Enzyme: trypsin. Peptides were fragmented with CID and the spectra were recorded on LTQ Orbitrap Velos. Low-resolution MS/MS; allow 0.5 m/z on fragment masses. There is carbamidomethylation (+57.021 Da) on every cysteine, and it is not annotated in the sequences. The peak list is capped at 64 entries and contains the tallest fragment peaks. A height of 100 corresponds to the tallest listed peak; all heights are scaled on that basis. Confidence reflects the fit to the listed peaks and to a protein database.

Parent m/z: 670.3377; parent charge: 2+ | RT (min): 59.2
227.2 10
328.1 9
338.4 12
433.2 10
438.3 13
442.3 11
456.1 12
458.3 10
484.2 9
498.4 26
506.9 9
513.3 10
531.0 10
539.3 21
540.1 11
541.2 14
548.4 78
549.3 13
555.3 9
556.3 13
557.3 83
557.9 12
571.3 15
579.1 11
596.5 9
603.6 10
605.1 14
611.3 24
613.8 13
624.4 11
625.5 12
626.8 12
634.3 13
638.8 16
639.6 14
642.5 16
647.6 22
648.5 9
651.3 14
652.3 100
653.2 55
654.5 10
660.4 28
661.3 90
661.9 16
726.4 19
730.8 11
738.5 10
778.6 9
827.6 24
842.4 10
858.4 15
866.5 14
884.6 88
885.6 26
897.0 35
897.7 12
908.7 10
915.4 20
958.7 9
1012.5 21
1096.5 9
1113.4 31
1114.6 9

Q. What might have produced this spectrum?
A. LLTQGTDLCYR
Certainty: almost certain
Could also be: none close

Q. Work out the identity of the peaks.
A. 227.2: b2+; 328.1: b3+; 338.4: y2+; 438.3: b4-H2O+; 498.4: y3+; 506.9: y8++; 513.3: b5+; 548.4: y9-H2O++; 557.3: y9++; 611.3: y4+; 661.3: precursor-H2O++; 726.4: y5+; 827.6: y6+; 842.4: b8+; 884.6: y7+; 885.6: y7+ 13C; 1012.5: y8+; 1096.5: y9-NH3+; 1113.4: y9+; 1114.6: y9+ 13C

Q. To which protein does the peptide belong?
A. 6-phosphofructokinase (pfkB, Q1D9T1), residues 287 to 297.

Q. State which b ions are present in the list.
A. b2, b3, b5 and b8.